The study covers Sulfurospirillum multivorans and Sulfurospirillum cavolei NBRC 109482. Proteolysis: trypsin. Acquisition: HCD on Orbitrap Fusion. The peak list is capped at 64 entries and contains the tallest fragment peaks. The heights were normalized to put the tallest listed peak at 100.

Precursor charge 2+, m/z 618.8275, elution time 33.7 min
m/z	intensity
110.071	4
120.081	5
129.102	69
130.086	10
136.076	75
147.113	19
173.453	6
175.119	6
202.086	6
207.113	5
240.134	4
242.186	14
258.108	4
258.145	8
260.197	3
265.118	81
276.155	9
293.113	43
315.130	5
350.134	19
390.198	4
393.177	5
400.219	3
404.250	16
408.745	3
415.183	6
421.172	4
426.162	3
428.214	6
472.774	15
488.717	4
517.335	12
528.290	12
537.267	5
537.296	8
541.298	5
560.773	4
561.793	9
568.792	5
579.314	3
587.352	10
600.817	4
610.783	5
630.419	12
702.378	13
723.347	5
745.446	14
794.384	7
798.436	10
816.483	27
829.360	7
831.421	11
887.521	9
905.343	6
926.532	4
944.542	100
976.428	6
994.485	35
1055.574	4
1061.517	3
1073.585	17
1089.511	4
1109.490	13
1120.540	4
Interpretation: YEGAADILKEK
Confidence: very high
Molecular formula: C55H89N13O19 | Precursor mass error: +0.5 ppm | Bond coverage: 10 of 10 | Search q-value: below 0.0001 | From protein: Polysulfide reductase / sulfide dehydrogenase, chain A (SMUL_3282, A0AA86ARK3) | Measured neutral mass: 1235.640 Da | Order taken from the database: none
Assigned peaks: {"129.102": "y1-H2O", "130.086": "y1-NH3", "136.076": "imm(Y)", "147.113": "y1", "242.186": "int. LK", "258.108": "int. EGA", "258.145": "y2-H2O", "265.118": "a2", "276.155": "y2", "293.113": "b2", "315.130": "int. GAAD", "350.134": "b3", "393.177": "a4", "404.250": "y3", "408.745": "y7++", "421.172": "b4", "472.774": "y9++", "517.335": "y4", "528.290": "y10-H2O++", "537.296": "y10++", "630.419": "y5", "745.446": "y6", "816.483": "y7", "887.521": "y8", "926.532": "y9-H2O", "944.542": "y9", "1055.574": "y10-H2O", "1073.585": "y10"}